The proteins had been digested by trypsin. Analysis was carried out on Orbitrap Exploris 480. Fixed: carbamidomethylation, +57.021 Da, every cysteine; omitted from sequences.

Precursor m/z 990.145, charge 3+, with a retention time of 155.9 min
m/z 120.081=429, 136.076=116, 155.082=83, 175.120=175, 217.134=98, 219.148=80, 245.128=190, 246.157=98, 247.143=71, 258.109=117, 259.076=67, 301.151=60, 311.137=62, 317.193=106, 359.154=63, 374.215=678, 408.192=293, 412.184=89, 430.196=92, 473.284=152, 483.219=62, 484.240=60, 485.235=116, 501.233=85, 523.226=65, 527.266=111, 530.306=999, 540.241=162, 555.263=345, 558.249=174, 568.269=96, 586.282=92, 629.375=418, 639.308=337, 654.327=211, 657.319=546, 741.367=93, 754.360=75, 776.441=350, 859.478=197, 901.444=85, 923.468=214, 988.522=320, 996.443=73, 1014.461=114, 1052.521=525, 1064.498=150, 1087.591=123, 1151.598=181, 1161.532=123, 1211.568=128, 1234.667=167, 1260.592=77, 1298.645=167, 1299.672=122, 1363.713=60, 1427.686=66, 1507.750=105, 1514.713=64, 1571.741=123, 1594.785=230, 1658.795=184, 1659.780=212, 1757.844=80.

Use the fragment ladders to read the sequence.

Precursor: m/z 990.145; charge: 3+; neutral mass: 2967.413 Da.

y ions: C-terminus first, starting mass water plus a proton (19.018):
y1 175.120: +156.102 = R
y2 246.157: +71.037 = A
y3 317.193: +71.036 = A
y4 374.215: +57.022 = G
y5 473.284: +99.069 = V
y6 530.306: +57.022 = G
y7 629.375: +99.069 = V
y8 776.441: +147.066 = F
y9 923.468: +147.027 = M(+15.99)
y10 1052.521: +129.053 = E
y11 1151.598: +99.077 = V
y? 1658.795: +507.197 = residues left unassigned
y? 1757.844: +99.049 = V
Subtracting the last y ion from MH+: 1210.58 = residues left unassigned

b ions in order from the N-terminus, measured from a proton (1.007):
b? 301.151: +300.144 = residues left unassigned
b? 430.196: +129.045 = E
b? 501.233: +71.037 = A
b? 558.249: +57.016 = G
b? 657.319: +99.070 = V
b? 754.360: +97.041 = P
b? 901.444: +147.084 = F
b? 1064.498: +163.054 = Y
b? 1211.568: +147.070 = F

Putting the steps together: [gap 300.144]EAGVPFYFV[gap 507.197]VEM[Oxidation]FVGVGAAR. This is not a full sequence.

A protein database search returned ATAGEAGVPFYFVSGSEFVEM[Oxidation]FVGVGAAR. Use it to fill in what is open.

ATAG weighs 300.143, for the gap of 300.144.
SGSEF weighs 507.197, for the gap of 507.197.
Calculated mass 2967.411 Da; observed 2967.413 Da.

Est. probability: 99%
Ions assigned:
120.081 → immonium F
136.076 → immonium Y
155.082 → b(2)-H2O
175.120 → y(1)
217.134 → internal PF-CO
219.148 → internal FV-CO
245.128 → internal PF
246.157 → y(2)
247.143 → internal FV
258.109 → internal AGE
301.151 → b(4)
311.137 → internal FY
317.193 → y(3)
359.154 → internal TAGE
374.215 → y(4)
408.192 → internal PFY
412.184 → b(5)-H2O
430.196 → b(5)
473.284 → y(5)
483.219 → b(6)-H2O
501.233 → b(6)
523.226 → internal FVEM[Oxidation]
530.306 → y(6)
540.241 → b(7)-H2O
555.263 → internal PFYF
558.249 → b(7)
629.375 → y(7)
639.308 → b(8)-H2O
654.327 → internal PFYFV
657.319 → b(8)
754.360 → b(9)
776.441 → y(8)
859.478 → y(9)-CH4SO
901.444 → b(10)
923.468 → y(9)
988.522 → y(10)-CH4SO
1052.521 → y(10)
1064.498 → b(11)
1087.591 → y(11)-CH4SO
1151.598 → y(11)
1211.568 → b(12)
1298.645 → y(12)
1427.686 → y(13)
1507.750 → y(15)-CH4SO
1514.713 → y(14)
1571.741 → y(15)
1594.785 → y(16)-CH4SO
1658.795 → y(16)
1757.844 → y(17)